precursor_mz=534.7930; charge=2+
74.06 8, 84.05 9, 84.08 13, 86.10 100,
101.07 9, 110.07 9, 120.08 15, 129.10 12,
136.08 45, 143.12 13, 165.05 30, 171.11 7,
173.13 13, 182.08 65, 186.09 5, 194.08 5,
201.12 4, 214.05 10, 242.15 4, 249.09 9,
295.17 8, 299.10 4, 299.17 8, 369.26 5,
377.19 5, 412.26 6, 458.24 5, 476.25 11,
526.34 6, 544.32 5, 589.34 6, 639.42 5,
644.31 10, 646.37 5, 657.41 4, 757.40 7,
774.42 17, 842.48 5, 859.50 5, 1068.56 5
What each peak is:
* 182.08 = y1 +Y
* 295.17 = y2 +L
* 249.09 = b2 +TM[Oxidation]
* 377.19 = b3 +K
* 476.25 = b4 +V
* 589.34 = b5 +I
* 774.42 = b7 +QG
* 412.26 = b4-CH4SO
* 458.24 = b4-H2O
* 757.40 = b7-NH3
* 74.06 = a1
* 143.12 = GL-CO internal
* 171.11 = GL internal
* 186.09 = QG internal
* 242.15 = IQ internal
* 299.17 = IQG internal
* 84.05 = Q-NH3 immonium
* 84.08 = K-NH3 immonium
* 86.10 = L/I immonium
* 101.07 = Q immonium
* 136.08 = Y immonium
Peptide: TM[Oxidation]KVIQGLY [firm, 99%]
Mods: oxidation on M2; Molecular formula: C48H81N11O14S; Precursor mass error: +2.7 ppm; Intensity explained: 70%; Backbone bonds with an ion: 6 of 8; Species: Homo sapiens; Order taken from the database: T1-M2, Q6-G7

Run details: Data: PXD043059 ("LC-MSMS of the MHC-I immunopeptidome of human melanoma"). Taxon: Homo sapiens. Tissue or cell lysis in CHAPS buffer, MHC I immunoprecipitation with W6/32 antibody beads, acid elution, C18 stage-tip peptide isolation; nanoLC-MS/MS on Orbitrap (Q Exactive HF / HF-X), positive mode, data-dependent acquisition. Conditions of this sample: extract: MHC class I immunoprecipitated peptides. There was no protease digestion in this experiment.